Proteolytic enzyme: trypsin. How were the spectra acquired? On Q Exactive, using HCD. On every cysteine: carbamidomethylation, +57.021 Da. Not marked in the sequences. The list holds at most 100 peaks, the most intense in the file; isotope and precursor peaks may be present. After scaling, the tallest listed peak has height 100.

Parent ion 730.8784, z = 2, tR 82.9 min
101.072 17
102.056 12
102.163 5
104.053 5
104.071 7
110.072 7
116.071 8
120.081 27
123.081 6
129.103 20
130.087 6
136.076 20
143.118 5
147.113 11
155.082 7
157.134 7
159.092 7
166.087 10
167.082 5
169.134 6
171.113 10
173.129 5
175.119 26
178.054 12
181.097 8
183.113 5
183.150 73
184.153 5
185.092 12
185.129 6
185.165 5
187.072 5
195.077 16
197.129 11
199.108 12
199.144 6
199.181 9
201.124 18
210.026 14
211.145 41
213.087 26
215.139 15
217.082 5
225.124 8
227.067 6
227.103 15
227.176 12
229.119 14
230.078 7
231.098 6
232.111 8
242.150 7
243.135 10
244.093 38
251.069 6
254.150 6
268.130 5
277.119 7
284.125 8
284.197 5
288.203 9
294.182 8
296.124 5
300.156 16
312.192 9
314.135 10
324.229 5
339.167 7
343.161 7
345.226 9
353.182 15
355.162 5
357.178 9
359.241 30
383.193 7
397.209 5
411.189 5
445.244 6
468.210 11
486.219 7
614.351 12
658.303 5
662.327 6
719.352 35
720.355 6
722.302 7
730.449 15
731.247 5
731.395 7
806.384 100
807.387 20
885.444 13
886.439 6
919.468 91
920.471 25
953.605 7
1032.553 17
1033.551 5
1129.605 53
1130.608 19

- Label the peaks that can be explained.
  y1 at 175.119; y2 at 288.203; y3 at 359.241; y6 at 662.327; y7 at 719.352; y8 at 806.384; y9 at 919.468; y10 at 1032.553; y11 at 1129.605; b2 at 231.098; b2-H2O at 213.087; b3-H2O at 314.135; b4-H2O at 411.189; a1 at 102.056; TPI-H2O internal at 294.182; TTP internal at 300.156; TPI internal at 312.192; PII internal at 324.229; imm. M at 104.053; y7 isotope at 720.355; y8 isotope at 807.387; y9 isotope at 920.471; y10 isotope at 1033.551; y11 isotope at 1130.608

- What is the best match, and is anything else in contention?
  ETTPIISGGMN[Deamidated]ALR (prob. 95%)